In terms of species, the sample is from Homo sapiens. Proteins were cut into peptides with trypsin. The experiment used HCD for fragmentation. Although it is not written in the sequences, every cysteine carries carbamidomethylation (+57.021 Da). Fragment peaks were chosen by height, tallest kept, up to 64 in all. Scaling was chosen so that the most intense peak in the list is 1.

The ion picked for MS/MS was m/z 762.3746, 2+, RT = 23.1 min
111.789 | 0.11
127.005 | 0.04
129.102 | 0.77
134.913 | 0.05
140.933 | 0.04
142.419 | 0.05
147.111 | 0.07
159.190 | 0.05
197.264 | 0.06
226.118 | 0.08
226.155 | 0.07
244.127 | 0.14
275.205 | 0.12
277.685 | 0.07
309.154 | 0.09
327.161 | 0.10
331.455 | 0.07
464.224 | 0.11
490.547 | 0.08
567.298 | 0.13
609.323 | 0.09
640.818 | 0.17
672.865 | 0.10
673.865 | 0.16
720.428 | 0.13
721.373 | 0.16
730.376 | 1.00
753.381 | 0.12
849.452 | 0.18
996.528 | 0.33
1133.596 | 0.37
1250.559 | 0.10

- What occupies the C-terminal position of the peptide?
  K, that is, lysine.

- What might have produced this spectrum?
  DKM[Oxidation]HFESGSTLKK - 99%

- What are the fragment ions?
  129.102 (y1-H2O) | 147.111 (y1) | 226.118 (b2-H2O) | 244.127 (b2) | 275.205 (y2) | 327.161 (b3-CH4SO) | 464.224 (b4-CH4SO) | 567.298 (y10++) | 640.818 (y11++) | 720.428 (y7) | 730.376 (prec-CH4SO++) | 849.452 (y8) | 996.528 (y9) | 1133.596 (y10)

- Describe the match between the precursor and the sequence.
  The theoretical m/z is 762.3798, which gives an error of -6.8 ppm.

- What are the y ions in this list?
  y1, y2, y7, y8, y9, y10 and y11.